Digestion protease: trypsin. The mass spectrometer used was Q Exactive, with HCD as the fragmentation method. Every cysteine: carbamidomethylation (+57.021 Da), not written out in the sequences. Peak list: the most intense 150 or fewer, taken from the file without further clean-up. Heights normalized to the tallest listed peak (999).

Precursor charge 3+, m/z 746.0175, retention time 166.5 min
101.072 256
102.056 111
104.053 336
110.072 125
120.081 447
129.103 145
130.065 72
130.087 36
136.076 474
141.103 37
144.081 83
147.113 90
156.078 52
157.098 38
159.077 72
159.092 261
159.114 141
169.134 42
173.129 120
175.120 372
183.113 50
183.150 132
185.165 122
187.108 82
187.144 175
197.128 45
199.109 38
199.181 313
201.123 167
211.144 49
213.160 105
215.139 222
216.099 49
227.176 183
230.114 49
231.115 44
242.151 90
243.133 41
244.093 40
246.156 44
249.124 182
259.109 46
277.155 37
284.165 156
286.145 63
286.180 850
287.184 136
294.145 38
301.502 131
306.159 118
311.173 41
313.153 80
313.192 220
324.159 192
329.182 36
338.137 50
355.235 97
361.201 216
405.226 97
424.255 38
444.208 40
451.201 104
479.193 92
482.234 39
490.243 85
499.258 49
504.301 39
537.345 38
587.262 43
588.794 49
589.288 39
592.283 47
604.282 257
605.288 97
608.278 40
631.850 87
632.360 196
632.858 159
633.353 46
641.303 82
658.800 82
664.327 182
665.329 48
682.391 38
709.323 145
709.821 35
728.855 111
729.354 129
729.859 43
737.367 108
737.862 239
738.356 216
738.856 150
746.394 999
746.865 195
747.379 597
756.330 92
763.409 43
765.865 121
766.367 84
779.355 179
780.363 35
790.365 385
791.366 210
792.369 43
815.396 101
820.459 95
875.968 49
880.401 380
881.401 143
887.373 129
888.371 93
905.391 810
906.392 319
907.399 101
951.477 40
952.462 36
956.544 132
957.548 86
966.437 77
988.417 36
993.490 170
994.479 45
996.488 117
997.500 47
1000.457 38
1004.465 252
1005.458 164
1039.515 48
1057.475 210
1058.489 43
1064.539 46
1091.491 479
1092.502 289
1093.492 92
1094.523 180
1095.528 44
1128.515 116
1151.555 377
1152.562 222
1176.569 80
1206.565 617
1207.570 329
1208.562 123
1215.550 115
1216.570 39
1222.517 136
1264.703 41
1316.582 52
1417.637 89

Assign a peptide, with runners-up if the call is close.
ILQSIDADGTMSVDWNEWR
Assignment confidence: confident, 99%
Runners-up: none in contention

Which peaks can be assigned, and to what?
175.120 [y1]; 361.201 [y2]; 490.243 [y3]; 604.282 [y4]; 790.365 [y5]; 905.391 [y6]; 1004.465 [y7]; 1091.491 [y8]; 227.176 [b2]; 355.235 [b3]; 587.262 [y4-NH3]; 887.373 [y6-H2O]; 424.255 [b4-H2O]; 537.345 [b5-H2O]; 1128.515 [b11-NH3]; 1215.550 [b12-NH3]; 199.181 [a2]; 244.093 [internal ADG]; 311.173 [internal LQS-H2O]; 329.182 [internal LQS]; 444.208 [internal QSID]; 101.072 [imm Q]; 102.056 [imm E]; 104.053 [imm M]; 159.092 [imm W]; 605.288 [y4 isotope]; 791.366 [y5 isotope]; 792.369 [y5 2nd isotope]; 888.371 [y6-H2O isotope]; 906.392 [y6 isotope]; 907.399 [y6 2nd isotope]; 1092.502 [y8 isotope]

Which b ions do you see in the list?
b2 and b3.

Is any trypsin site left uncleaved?
There are none.